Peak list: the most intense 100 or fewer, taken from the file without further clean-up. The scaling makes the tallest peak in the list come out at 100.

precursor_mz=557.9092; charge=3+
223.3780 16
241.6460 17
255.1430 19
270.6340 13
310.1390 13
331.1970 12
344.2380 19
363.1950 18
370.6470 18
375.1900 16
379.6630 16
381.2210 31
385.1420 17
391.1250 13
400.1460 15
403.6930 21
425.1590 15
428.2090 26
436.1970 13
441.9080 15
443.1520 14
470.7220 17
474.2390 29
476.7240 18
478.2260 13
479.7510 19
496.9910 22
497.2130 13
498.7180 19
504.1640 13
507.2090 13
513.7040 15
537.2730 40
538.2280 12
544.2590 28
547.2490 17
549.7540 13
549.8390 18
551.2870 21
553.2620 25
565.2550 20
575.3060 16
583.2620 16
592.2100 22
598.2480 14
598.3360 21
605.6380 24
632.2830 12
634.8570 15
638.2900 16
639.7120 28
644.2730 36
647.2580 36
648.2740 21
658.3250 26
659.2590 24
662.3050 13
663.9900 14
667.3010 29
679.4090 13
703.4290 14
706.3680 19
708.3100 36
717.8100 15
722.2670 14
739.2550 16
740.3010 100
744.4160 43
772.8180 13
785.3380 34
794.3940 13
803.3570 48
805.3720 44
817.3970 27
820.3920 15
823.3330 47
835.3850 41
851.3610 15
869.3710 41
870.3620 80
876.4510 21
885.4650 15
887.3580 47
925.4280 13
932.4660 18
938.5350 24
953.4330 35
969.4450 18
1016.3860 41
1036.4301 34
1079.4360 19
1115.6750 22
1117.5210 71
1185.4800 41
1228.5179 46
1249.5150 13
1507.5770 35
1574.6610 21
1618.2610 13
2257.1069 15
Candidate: KFM[Oxidation]DQHPEM[Oxidation]DFSK [90%]
Mods: oxidation on M3 and oxidation on M9
Elemental formula: C72H106N18O24S2
Monoisotopic mass: 1670.7069 Da
Error: -0.7 ppm
Share of listed intensity explained: 12%
Bond coverage: 3 of 12
Protein match: Nuclear migration protein nudC (NUDC, Q9Y266)
Species: Homo sapiens
Order not fixed by the main ion series: K1-M3, Q5-H6, P7-K13
Fragment assignments: 803.3570 = b6+; 805.3720 = y7-CH4SO+; 869.3710 = y7+; 1507.5770 = b12-H2O+; 785.3380 = b6-H2O+; 648.2740 = b5-H2O+; 851.3610 = y7-H2O+; 1249.5150 = y10+; 478.2260 = y4-H2O+; 538.2280 = b4+

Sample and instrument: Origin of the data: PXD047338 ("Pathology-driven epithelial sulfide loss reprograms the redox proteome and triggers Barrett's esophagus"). The analysed material came from Homo sapiens. Biopsies lysed in HEN buffer with NBF-Cl; persulfidated proteins enriched (dimedone-based switch) or total proteome after methanol/chloroform precipitation; trypsin digestion, HLB desalting; nanoLC C18 gradient, timsTOF Pro 2 PASEF DDA; PEAKS Online. Recorded for this sample: material: esophageal biopsy. Enzyme: trypsin. The instrument used was timsTOF Pro 2.